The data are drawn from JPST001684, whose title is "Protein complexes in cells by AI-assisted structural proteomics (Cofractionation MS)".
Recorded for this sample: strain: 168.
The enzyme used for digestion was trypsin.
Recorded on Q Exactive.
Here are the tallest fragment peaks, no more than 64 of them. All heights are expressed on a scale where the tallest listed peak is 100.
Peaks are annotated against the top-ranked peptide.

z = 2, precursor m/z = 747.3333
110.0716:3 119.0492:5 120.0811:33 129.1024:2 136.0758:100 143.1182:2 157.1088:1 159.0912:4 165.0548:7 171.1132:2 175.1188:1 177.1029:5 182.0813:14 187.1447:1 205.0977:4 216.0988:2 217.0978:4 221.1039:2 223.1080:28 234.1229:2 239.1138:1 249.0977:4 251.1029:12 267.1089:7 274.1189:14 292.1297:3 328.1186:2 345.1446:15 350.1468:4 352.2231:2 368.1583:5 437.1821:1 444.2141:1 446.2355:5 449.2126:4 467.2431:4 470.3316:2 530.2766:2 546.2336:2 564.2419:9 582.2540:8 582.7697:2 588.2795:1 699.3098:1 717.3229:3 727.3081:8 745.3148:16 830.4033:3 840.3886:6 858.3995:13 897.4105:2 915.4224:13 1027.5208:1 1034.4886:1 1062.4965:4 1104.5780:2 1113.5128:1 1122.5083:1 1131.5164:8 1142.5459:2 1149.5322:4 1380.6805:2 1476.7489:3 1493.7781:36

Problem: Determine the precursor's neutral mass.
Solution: The expression (m/z − 1.00728) × 2 evaluates to 1492.652 Da.

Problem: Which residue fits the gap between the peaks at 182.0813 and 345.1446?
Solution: The difference is 163.0633, which corresponds to tyrosine (Y), residue mass 163.0633.

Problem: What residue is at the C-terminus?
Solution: Tyrosine, Y.

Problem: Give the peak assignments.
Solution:
182.0813 → y1
345.1446 → y2
267.1089 → b2
368.1583 → b3
582.2540 → b5
745.3148 → b6
858.3995 → b7
915.4224 → b8
1062.4965 → b9
1149.5322 → b10
249.0977 → b2-H2O
350.1468 → b3-H2O
449.2126 → b4-H2O
564.2419 → b5-H2O
727.3081 → b6-H2O
840.3886 → b7-H2O
897.4105 → b8-H2O
1131.5164 → b10-H2O
239.1138 → a2
717.3229 → a6
830.4033 → a7
1034.4886 → a9
143.1182 → internal IG-CO
171.1132 → internal IG
177.1029 → internal GF-CO
205.0977 → internal GF
223.1080 → internal SY-CO
251.1029 → internal SY
274.1189 → internal GFS-H2O
292.1297 → internal GFS
110.0716 → H immonium
120.0811 → F immonium
136.0758 → Y immonium

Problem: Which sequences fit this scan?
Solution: EHTVDYIGFSYY
Match probability: 99%
Other contenders: nothing close

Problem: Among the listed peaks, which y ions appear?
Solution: y1 and y2.

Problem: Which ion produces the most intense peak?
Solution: m/z 136.0758 is identified as Y immonium, representing the immonium ion of tyrosine.